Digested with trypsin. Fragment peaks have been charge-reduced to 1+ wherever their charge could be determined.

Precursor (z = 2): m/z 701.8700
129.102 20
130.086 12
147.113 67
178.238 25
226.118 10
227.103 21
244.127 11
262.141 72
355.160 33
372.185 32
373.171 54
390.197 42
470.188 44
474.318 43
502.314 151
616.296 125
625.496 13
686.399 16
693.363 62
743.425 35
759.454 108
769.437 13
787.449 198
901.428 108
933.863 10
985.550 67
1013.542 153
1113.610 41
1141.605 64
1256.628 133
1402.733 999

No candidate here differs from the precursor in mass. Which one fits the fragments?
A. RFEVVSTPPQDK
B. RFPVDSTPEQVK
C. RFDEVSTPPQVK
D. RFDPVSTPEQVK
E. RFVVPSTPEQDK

E: RFVVPSTPEQDK. Matched ions (b and y): 6 for A, 2 for B, 2 for C, 2 for D and 11 for E.

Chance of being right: 99%
Labelled peaks: y1 = 147.113, y2 = 262.141, y3 = 390.197, y5 = 616.296, y8 = 901.428, b4 = 502.314, b6 = 686.399, b7 = 787.449, b9 = 1013.542, b10 = 1141.605, b11 = 1256.628, y1-H2O = 129.102, y1-NH3 = 130.086, y2-H2O = 244.127, y3-H2O = 372.185, y3-NH3 = 373.171, b7-H2O = 769.437, a4 = 474.318, a7 = 759.454, a9 = 985.550, a10 = 1113.610, p-NH3^2 = 693.363, p = 1402.733, int PE = 227.103, int PEQ = 355.160, int PEQD = 470.188